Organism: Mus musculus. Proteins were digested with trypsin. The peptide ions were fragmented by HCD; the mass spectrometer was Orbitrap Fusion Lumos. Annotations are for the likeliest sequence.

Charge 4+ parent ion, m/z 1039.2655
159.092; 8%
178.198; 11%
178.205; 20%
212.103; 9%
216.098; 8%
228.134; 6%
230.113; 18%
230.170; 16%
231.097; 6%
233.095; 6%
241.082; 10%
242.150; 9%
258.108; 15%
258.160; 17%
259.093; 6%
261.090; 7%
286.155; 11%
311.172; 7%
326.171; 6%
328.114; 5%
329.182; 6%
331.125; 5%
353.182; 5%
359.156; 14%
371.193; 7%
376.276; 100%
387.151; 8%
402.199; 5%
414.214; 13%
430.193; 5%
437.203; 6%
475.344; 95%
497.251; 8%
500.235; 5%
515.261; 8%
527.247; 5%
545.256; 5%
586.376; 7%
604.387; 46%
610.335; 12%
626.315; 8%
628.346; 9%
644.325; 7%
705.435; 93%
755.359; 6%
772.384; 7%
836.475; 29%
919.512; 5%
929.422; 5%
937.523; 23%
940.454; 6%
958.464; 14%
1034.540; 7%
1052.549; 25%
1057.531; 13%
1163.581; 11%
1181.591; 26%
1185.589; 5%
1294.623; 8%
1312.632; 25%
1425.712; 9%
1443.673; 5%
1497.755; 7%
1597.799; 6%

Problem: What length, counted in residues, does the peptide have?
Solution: Its length is 34 residues.

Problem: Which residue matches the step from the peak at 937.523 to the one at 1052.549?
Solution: Subtraction gives 115.026, which matches the residue mass of aspartate (D) (115.027).

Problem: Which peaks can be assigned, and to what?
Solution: 376.276 [y1 +K[+229.1629]] | 475.344 [y2 +V] | 604.387 [y3 +E] | 705.435 [y4 +T] | 836.475 [y5 +M] | 937.523 [y6 +T] | 1052.549 [y7 +D] | 1181.591 [y8 +E] | 1312.632 [y9 +M] | 1425.712 [y10 +L] | 1597.799 [y12 +TA] | 286.155 [b2 +WV] | 414.214 [b3 +Q] | 515.261 [b4 +T] | 628.346 [b5 +L] | 958.464 [b8 +SDQ] | 1057.531 [b9 +V] | 1185.589 [b10 +Q] | 1443.673 [b12 +EE] | 586.376 [y3-H2O] | 919.512 [y6-H2O] | 1034.540 [y7-H2O] | 1163.581 [y8-H2O] | 1294.623 [y9-H2O] | 497.251 [b4-H2O] | 610.335 [b5-H2O] | 940.454 [b8-H2O] | 258.160 [a2] | 212.103 [QT-H2O internal] | 216.098 [QS internal] | 228.134 [VQ internal] | 230.113 [QT internal] | 231.097 [TE internal] | 233.095 [TM internal] | 241.082 [EE-H2O internal] | 242.150 [LQ internal] | 258.108 [QE internal] | 259.093 [EE internal] | 261.090 [ME internal] | 311.172 [VQT-H2O internal] | 329.182 [VQT internal] | 331.125 [SDQ internal] | 353.182 [ELQ-H2O internal] | 359.156 [TQE internal] | 371.193 [ELQ internal] | 387.151 [QEE internal] | 402.199 [SSQV internal] | 430.193 [SDQV internal] | 500.235 [QEEL internal] | 159.092 [imm. W] | 230.170 [cleaved tag]

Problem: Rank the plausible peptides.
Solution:
  WVQTLSDQVQEELQSSQVTQELTALMEDTMTEVK[+229.1629] | 0.99

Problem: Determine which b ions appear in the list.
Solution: b2, b3, b4, b5, b8, b9, b10 and b12.

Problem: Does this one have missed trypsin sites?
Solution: None present.

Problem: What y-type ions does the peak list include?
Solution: y1, y2, y3, y4, y5, y6, y7, y8, y9, y10 and y12.

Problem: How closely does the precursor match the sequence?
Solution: From the calculated m/z, 1039.2644, an error of +1.0 ppm follows.